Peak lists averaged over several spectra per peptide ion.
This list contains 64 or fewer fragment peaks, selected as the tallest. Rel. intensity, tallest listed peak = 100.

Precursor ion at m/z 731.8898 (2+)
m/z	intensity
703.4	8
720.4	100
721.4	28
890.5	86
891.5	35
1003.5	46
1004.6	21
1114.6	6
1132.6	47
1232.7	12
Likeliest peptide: C(+57.02)AVELGIPTAIYR, highly likely, 90%
Chemical formula: C65H107N17O19S | Explained intensity: 97% | Bonds covered: 4 of 12
Ion assignments:
720.4	y6
890.5	y8
1003.5	y9
1132.6	y10
703.4	y6-NH3
1114.6	y10-H2O
721.4	y6 iso1
891.5	y8 iso1
1004.6	y9 iso1

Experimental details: The sample comes from Zea mays. Fragmentation used: HCD. The fragment scans are low resolution (about ±0.5 m/z).